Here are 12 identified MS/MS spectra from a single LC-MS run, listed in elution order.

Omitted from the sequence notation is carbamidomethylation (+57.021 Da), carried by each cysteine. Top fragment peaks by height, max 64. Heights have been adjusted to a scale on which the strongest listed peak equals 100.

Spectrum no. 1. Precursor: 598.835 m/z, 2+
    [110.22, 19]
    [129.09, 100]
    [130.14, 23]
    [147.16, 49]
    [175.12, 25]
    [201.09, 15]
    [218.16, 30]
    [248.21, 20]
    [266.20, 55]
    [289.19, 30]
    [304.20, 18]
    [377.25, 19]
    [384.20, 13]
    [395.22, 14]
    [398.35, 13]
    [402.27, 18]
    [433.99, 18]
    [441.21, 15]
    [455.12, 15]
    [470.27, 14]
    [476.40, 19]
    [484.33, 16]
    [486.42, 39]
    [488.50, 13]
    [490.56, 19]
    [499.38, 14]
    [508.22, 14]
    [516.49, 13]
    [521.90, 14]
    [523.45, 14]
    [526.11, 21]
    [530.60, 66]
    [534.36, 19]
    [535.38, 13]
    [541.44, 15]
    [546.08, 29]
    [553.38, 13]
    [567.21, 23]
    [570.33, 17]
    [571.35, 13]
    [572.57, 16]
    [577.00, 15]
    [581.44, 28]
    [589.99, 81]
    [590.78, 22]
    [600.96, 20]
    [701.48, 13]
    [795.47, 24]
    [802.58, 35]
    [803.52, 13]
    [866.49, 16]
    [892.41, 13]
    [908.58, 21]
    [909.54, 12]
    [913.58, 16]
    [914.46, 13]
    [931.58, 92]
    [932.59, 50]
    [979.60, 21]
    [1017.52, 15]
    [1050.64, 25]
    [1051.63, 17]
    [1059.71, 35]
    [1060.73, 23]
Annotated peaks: [(147.16, "y1+ +K"), (218.16, "y2+ +A"), (289.19, "y3+ +A"), (402.27, "y4+ +L"), (701.48, "y7+ +GEI"), (802.58, "y8+ +T"), (931.58, "y9+ +E"), (1059.71, "y10+ +K"), (530.60, "y10++"), (266.20, "b2+ +HK"), (395.22, "b3+ +E"), (553.38, "b5+ +TG"), (795.47, "b7+ +EI"), (908.58, "b8+ +L"), (979.60, "b9+ +A"), (1050.64, "b10+ +A"), (129.09, "y1-H2O+"), (913.58, "y9-H2O+"), (248.21, "b2-H2O+"), (377.25, "b3-H2O+"), (589.99, "precursor-H2O++"), (803.52, "y8+ isotope"), (909.54, "b8+ isotope"), (932.59, "y9+ isotope"), (1051.63, "b10+ isotope"), (1060.73, "y10+ isotope")]
Plausible peptides: {"HKETGEILAAK": "99%"}
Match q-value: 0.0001

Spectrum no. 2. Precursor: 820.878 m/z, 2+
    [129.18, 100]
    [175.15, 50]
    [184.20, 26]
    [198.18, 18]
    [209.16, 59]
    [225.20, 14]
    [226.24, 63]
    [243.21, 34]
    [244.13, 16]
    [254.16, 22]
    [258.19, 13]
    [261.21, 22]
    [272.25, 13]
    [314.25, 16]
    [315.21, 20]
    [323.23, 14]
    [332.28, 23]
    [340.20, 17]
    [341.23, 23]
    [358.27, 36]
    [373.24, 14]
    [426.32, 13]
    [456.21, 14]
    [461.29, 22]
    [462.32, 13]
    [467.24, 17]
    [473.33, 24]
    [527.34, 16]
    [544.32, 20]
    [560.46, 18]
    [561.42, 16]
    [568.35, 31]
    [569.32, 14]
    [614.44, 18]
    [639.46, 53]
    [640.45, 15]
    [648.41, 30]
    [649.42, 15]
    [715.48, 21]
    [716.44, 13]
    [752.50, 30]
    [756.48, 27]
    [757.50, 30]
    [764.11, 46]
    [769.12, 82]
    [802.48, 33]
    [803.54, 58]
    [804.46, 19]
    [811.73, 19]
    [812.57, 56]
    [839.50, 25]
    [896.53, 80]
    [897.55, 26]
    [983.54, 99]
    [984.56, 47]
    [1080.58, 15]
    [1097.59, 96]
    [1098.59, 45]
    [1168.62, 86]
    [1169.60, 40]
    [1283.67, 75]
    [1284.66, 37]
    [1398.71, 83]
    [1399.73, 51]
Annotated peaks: [(175.15, "y1+ +R"), (467.24, "y3+ +YE"), (568.35, "y4+ +T"), (639.46, "y5+ +A"), (752.50, "y6+ +I"), (839.50, "y7+ +S"), (896.53, "y8+ +G"), (983.54, "y9+ +S"), (1097.59, "y10+ +N"), (1168.62, "y11+ +A"), (1283.67, "y12+ +D"), (1398.71, "y13+ +D"), (764.11, "y14++ +K"), (243.21, "b2+ +NK"), (358.27, "b3+ +D"), (473.33, "b4+ +D"), (544.32, "b5+ +A"), (373.24, "b7++ +NS"), (802.48, "b8+ +G"), (1080.58, "y10-NH3+"), (225.20, "b2-H2O+"), (226.24, "b2-NH3+"), (340.20, "b3-H2O+"), (341.23, "b3-NH3+"), (456.21, "b4-NH3+"), (527.34, "b5-NH3+"), (569.32, "y4+ isotope"), (640.45, "y5+ isotope"), (897.55, "y8+ isotope"), (984.56, "y9+ isotope"), (1098.59, "y10+ isotope"), (1169.60, "y11+ isotope"), (1284.66, "y12+ isotope"), (1399.73, "y13+ isotope")]
Plausible peptides: {"NKDDANSGSIATYER": "99%"}
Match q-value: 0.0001

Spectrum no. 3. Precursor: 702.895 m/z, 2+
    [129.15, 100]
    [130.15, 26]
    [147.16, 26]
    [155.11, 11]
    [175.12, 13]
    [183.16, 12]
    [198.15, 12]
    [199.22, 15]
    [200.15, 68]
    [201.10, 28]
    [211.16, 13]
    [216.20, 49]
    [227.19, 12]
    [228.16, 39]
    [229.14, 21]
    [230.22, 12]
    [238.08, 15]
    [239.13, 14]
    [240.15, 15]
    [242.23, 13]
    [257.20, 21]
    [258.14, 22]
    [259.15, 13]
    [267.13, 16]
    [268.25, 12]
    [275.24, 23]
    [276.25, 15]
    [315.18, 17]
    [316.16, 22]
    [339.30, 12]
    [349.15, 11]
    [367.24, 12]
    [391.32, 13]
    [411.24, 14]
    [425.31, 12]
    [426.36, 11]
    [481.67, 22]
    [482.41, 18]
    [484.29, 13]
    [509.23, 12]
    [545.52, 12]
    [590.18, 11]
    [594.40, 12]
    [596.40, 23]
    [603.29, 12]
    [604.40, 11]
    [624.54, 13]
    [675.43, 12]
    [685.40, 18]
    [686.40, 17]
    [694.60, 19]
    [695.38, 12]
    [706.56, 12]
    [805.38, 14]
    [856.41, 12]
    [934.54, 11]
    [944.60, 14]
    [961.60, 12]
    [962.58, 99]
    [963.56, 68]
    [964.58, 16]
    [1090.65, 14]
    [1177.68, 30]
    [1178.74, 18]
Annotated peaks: [(147.16, "y1+ +K"), (275.24, "y2+ +Q"), (509.23, "y4+ +SF"), (596.40, "y5+ +S"), (695.38, "y6+ +V"), (962.58, "y9+ +PGL"), (1090.65, "y10+ +K"), (1177.68, "y11+ +S"), (228.16, "b2+ +NI"), (315.18, "b3+ +S"), (129.15, "y1-H2O+"), (257.20, "y2-H2O+"), (258.14, "y2-NH3+"), (944.60, "y9-H2O+"), (211.16, "b2-NH3+"), (425.31, "b4-H2O+"), (200.15, "a2+"), (963.56, "y9+ isotope"), (1178.74, "y11+ isotope")]
Plausible peptides: {"NISKPGLVSSFQK": "99%"}
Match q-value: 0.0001

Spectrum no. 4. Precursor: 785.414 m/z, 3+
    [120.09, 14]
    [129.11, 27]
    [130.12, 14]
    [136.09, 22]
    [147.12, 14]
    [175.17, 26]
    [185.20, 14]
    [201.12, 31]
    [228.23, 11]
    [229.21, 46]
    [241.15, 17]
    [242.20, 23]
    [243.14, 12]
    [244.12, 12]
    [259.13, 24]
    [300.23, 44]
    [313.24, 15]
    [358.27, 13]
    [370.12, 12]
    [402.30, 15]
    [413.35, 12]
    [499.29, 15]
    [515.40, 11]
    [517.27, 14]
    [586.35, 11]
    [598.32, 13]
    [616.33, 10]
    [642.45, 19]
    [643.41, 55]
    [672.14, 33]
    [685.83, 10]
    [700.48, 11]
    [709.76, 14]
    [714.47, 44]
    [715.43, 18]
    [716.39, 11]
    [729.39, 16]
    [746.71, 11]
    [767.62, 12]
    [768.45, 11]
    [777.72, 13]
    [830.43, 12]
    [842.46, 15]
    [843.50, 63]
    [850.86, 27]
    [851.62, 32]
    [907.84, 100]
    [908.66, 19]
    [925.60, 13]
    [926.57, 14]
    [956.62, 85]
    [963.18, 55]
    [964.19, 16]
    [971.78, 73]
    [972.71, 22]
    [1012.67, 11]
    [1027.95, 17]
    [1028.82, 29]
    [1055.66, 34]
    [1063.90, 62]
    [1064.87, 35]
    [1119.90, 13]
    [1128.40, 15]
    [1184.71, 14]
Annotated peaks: [(175.17, "y1+ +R"), (402.30, "y3+ +VQ"), (358.27, "y6++ +ALE"), (830.43, "y7+ +D"), (672.14, "y11++"), (729.39, "y12++ +D"), (850.86, "y14++ +EN"), (907.84, "y15++ +L"), (971.78, "y16++ +Q"), (1027.95, "y17++ +L"), (1063.90, "y18++ +A"), (709.76, "y18+++"), (1128.40, "y19++ +E"), (229.21, "b2+ +VE"), (300.23, "b3+ +A"), (413.35, "b4+ +L"), (1012.67, "b9+"), (201.12, "a2+")]
Plausible peptides: {"VEALQLENDKLRDDALEVQR": "99%"}
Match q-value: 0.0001

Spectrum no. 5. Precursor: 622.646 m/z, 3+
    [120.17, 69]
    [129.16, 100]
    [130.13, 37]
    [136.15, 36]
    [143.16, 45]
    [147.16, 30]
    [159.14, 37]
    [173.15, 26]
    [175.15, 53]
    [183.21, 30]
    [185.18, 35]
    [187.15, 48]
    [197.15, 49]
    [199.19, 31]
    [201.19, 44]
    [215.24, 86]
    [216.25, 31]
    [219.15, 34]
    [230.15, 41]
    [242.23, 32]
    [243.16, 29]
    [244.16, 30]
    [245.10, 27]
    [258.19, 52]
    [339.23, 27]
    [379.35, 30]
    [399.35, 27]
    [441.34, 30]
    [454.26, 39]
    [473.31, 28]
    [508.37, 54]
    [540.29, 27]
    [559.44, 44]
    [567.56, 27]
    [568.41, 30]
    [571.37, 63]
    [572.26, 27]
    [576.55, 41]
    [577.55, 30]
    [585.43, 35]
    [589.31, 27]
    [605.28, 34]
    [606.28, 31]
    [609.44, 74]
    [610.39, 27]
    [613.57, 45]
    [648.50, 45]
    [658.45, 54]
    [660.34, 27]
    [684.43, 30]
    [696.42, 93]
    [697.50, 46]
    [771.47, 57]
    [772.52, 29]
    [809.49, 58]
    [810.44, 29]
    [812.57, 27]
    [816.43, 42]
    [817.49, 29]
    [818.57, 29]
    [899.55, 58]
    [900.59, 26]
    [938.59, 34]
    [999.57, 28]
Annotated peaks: [(175.15, "y1+ +R"), (399.35, "y3+ +HS"), (609.44, "y5+ +PI"), (696.42, "y6+ +S"), (809.49, "y7+ +I"), (938.59, "y8+ +E"), (648.50, "y11++ +EDL"), (812.57, "y14++ +NDV"), (571.37, "b5+"), (339.23, "b3-H2O+"), (454.26, "b4-H2O+"), (215.24, "a2+"), (572.26, "b5+ isotope"), (610.39, "y5+ isotope"), (697.50, "y6+ isotope"), (810.44, "y7+ isotope")]
Plausible peptides: {"ELNDVEDLEISPIHSR": "99%"}
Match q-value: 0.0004

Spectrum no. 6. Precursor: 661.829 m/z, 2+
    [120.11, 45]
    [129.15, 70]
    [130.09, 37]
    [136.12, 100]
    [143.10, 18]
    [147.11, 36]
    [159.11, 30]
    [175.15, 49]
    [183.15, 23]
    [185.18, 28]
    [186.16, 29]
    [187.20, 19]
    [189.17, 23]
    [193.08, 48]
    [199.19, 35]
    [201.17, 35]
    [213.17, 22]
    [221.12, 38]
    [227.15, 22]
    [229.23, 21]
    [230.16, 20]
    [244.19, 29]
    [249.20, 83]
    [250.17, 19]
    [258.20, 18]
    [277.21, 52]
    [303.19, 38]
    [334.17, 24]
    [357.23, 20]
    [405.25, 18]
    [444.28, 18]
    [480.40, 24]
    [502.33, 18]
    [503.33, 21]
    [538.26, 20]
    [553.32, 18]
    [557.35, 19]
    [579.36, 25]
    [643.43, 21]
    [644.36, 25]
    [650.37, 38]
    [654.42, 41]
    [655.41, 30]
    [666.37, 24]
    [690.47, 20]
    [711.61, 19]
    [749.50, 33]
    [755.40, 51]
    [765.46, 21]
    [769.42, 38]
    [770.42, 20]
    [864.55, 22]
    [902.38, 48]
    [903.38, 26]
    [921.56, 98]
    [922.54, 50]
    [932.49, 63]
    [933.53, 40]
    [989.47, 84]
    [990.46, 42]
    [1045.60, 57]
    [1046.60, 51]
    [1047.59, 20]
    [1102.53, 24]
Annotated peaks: [(175.15, "y1+ +R"), (480.40, "y4+ +FAS"), (579.36, "y5+ +V"), (650.37, "y6+ +A"), (749.50, "y7+ +V"), (864.55, "y8+ +D"), (921.56, "y9+ +G"), (189.17, "b2+ +GM"), (303.19, "b3+ +N"), (244.19, "y2-H2O+"), (120.11, "immonium F"), (922.54, "y9+ isotope")]
Plausible peptides: {"GMNVGDVAVFASR": "99%"}
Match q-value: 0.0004

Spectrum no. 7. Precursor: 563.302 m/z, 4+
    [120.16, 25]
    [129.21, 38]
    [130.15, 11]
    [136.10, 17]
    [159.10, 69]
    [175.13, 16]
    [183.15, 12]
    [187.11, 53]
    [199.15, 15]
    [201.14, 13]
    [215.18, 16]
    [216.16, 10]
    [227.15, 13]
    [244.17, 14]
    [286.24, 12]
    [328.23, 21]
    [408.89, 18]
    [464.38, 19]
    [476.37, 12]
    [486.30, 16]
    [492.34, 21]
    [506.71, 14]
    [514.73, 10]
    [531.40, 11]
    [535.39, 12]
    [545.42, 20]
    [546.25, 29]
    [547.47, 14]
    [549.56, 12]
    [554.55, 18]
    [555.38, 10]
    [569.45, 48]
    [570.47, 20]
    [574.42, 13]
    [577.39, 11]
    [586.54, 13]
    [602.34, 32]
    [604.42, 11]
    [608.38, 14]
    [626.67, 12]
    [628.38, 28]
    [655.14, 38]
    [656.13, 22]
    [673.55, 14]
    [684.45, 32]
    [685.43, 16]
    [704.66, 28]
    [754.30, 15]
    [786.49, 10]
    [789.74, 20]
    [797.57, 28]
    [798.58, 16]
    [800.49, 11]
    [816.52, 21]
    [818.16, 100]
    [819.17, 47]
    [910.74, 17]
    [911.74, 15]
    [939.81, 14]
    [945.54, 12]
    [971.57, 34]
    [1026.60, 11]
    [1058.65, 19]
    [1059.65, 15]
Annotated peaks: [(175.13, "y1+ +R"), (476.37, "y4+ +VTT"), (604.42, "y5+ +K"), (816.52, "y7+ +PD"), (408.89, "y7++"), (945.54, "y8+ +E"), (1058.65, "y9+ +I"), (655.14, "y11++ +HI"), (704.66, "y12++ +V"), (754.30, "y13++ +V"), (789.74, "y14++ +A"), (818.16, "y15++ +G"), (939.81, "y17++ +GW"), (187.11, "b2+ +DA"), (286.24, "b3+ +V"), (159.10, "immonium W"), (1059.65, "y9+ isotope")]
Plausible peptides: {"DAVSGWGAVVHIIEPDKVTTR": "99%"}
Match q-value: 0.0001

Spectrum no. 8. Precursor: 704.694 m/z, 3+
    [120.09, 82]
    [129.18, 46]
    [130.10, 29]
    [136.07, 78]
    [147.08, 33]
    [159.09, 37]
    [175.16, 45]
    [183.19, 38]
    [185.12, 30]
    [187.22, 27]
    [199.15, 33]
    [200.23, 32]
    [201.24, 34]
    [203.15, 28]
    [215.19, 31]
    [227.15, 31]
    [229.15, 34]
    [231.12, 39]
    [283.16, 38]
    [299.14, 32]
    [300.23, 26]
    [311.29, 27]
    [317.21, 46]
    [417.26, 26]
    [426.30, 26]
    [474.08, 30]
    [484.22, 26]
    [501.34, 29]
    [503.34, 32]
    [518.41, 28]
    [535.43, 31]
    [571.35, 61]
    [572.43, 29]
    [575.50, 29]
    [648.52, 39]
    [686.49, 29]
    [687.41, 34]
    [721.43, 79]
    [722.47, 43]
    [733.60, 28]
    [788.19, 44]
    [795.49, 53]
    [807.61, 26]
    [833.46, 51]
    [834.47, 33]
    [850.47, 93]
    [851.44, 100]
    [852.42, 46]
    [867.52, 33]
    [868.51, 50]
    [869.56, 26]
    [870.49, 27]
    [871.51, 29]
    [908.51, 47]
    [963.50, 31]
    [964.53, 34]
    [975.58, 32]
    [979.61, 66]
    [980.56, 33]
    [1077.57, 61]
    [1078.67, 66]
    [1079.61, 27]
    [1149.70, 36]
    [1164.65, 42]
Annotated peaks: [(175.16, "y1+ +R"), (317.21, "y3+ +AA"), (503.34, "y4+ +W"), (721.43, "y6+ +SM"), (850.47, "y7+ +E"), (963.50, "y8+ +I"), (1077.57, "y9+ +N"), (129.18, "b2+ +AG"), (535.43, "b6+"), (851.44, "b10+"), (426.30, "b10++"), (518.41, "b12++ +LA"), (1149.70, "b13+ +N"), (575.50, "b13++"), (417.26, "b10-H2O++"), (474.08, "b11-H2O++"), (159.09, "immonium W"), (722.47, "y6+ isotope"), (852.42, "b10+ isotope")]
Plausible peptides: {"AGGHLVTGGTLANIESMWAAR": "99%"}
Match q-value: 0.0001

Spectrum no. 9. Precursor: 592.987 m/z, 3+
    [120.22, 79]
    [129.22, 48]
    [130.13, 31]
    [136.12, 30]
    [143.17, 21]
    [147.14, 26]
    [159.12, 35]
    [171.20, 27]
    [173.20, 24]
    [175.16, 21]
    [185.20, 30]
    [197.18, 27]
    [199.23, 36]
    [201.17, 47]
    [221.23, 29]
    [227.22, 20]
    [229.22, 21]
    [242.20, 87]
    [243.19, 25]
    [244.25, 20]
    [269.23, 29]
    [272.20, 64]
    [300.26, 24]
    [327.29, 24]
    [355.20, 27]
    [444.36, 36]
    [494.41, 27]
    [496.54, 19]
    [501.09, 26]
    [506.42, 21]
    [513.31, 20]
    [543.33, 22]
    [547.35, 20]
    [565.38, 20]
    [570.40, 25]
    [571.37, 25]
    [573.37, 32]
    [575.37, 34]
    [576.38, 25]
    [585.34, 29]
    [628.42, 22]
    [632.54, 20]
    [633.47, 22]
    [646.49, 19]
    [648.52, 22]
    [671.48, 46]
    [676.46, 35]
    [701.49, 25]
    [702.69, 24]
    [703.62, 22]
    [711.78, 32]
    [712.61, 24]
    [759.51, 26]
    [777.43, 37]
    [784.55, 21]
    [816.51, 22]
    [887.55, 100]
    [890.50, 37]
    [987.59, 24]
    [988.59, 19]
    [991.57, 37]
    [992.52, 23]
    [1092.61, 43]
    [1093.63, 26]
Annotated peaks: [(269.23, "y2+ +HL"), (648.52, "y5+ +EHL"), (777.43, "y6+ +E"), (890.50, "y7+ +L"), (991.57, "y8+ +T"), (496.54, "y8++"), (1092.61, "y9+ +T"), (711.78, "y13++"), (129.22, "b2+ +AG"), (242.20, "b3+ +L"), (355.20, "b4+ +L"), (513.31, "b6+ +GT"), (887.55, "b10+"), (444.36, "b10++"), (501.09, "b11++ +L"), (565.38, "b12++ +E"), (327.29, "a4+"), (759.51, "y14-H2O++ or y6-H2O+"), (992.52, "y8+ isotope"), (1093.63, "y9+ isotope")]
Plausible peptides: {"AGLLGTTATTLEEHLHL": "99%"}
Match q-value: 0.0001

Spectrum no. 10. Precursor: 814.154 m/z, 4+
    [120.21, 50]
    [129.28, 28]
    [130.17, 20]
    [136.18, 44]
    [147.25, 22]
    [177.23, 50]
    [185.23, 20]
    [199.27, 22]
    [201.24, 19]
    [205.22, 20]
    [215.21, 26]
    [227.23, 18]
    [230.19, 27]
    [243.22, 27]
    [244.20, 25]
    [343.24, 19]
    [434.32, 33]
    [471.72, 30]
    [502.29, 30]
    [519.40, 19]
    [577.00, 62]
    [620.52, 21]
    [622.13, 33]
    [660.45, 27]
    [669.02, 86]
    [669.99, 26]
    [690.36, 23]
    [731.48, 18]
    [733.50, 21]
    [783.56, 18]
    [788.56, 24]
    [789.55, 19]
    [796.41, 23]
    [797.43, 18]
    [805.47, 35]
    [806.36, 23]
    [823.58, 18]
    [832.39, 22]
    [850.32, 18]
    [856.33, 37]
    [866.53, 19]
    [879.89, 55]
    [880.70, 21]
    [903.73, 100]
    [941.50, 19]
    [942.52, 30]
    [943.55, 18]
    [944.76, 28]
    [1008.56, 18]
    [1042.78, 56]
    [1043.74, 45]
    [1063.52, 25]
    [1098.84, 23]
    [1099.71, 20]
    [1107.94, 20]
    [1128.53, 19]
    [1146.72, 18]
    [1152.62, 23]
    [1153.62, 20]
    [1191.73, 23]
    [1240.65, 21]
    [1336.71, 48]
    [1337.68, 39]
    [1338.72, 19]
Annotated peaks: [(147.25, "y1+ +K"), (690.36, "y6+"), (805.47, "y7+ +D"), (942.52, "y8+ +H"), (471.72, "y8++"), (1152.62, "y10+ +PL"), (577.00, "y10++"), (620.52, "y11++ +S"), (1336.71, "y12+ +P"), (669.02, "y12++"), (832.39, "y22+++"), (879.89, "y24+++ +AA"), (205.22, "b2+ +GF"), (434.32, "b4+ +ND"), (243.22, "y2-NH3+"), (1042.78, "b20-H2O++"), (177.23, "a2+"), (120.21, "immonium F"), (136.18, "immonium Y"), (806.36, "y7+ isotope"), (943.55, "y8+ isotope"), (1153.62, "y10+ isotope"), (1337.68, "y12+ isotope")]
Plausible peptides: {"GFNDIAAALESNHTLYSIPSPLHDAAQCLK": "90%"}
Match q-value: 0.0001

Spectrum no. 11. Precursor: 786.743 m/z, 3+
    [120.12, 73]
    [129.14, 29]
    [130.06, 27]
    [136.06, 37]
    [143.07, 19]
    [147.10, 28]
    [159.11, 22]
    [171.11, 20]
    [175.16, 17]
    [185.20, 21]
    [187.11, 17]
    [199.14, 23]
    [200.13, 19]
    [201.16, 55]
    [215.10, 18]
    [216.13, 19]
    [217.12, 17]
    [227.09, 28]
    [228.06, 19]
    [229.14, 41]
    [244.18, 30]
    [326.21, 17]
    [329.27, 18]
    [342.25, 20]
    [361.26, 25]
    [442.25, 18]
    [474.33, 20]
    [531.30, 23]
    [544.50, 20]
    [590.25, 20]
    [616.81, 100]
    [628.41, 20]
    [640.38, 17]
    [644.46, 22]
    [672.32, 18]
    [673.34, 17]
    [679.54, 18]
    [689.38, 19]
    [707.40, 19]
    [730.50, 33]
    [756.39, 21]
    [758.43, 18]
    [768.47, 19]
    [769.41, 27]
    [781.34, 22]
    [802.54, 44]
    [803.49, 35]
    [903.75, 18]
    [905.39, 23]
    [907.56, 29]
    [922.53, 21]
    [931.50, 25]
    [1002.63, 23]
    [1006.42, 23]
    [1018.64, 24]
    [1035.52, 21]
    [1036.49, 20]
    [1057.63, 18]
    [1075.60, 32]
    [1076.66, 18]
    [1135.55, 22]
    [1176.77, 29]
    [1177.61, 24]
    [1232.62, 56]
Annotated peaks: [(147.10, "y1+ +K"), (361.26, "y3+ +IT"), (474.33, "y4+ +I"), (531.30, "y5+ +G"), (644.46, "y6+ +L"), (802.54, "y8+ +GT"), (931.50, "y9+ +E"), (1018.64, "y10+ +S"), (1075.60, "y11+ +G"), (1176.77, "y12+ +T"), (707.40, "b7+"), (922.53, "b9+ +TN"), (1035.52, "b10+ +L"), (129.14, "y1-H2O+"), (1057.63, "y11-H2O+"), (171.11, "b2-H2O+"), (689.38, "b7-H2O+"), (905.39, "b9-NH3+ or b18-H2O++"), (120.12, "immonium F"), (136.06, "immonium Y"), (1076.66, "y11+ isotope"), (1177.61, "y12+ isotope")]
Plausible peptides: {"TSAGYNLTNLFTGSEGTLGIITK": "99%"}
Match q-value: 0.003

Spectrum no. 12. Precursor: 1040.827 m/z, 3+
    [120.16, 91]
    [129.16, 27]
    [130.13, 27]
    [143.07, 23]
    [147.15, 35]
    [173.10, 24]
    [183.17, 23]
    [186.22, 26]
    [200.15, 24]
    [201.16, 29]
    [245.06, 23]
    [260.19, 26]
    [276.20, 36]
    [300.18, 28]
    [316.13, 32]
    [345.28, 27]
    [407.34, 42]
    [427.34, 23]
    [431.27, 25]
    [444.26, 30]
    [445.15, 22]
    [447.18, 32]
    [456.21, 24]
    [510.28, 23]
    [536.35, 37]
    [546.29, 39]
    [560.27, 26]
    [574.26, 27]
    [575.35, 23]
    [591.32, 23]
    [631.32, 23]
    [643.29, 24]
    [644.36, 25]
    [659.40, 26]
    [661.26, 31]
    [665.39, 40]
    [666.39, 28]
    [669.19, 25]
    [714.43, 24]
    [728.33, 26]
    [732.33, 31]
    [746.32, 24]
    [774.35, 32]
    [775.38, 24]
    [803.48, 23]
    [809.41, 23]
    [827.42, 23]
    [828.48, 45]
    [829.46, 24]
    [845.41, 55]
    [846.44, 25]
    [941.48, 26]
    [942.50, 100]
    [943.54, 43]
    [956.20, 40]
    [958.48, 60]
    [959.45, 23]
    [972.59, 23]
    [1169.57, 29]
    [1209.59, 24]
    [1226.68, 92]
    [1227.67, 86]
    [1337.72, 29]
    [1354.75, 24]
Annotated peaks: [(147.15, "y1+ +K"), (260.19, "y2+ +I"), (407.34, "y3+ +F"), (536.35, "y4+ +E"), (665.39, "y5+ +E"), (828.48, "y6+ +Y"), (942.50, "y7+ +N"), (1169.57, "y9+ +QV"), (1226.68, "y10+ +G"), (1354.75, "y11+ +Q"), (201.16, "b2+ +LS"), (316.13, "b3+ +D"), (431.27, "b4+ +D"), (560.27, "b5+ +E"), (659.40, "b6+ +V"), (774.35, "b7+ +D"), (845.41, "b8+ +A"), (958.48, "b9+ +L"), (129.16, "y1-H2O+"), (1209.59, "y10-NH3+"), (1337.72, "y11-NH3+"), (183.17, "b2-H2O+"), (827.42, "b8-H2O+"), (173.10, "a2+"), (631.32, "a6+"), (746.32, "a7+"), (120.16, "immonium F"), (829.46, "y6+ isotope"), (846.44, "b8+ isotope"), (943.54, "y7+ isotope"), (959.45, "b9+ isotope"), (1227.67, "y10+ isotope")]
Plausible peptides: {"LSDDEVDALFQSIDFAQGQVNYEEFIK": "99%"}
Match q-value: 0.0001

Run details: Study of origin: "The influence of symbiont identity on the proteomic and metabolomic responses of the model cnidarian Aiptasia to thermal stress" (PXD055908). Biological source: Exaiptasia diaphana. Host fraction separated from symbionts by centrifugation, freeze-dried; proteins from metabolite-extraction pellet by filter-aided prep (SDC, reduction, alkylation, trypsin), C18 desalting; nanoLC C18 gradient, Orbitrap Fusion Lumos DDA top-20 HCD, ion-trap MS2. Sample details: material: host tissue fraction (symbionts removed). Enzyme: trypsin. Fragmentation: HCD; instrument: Orbitrap Fusion Lumos. Fragment m/z values are accurate only to about 0.5.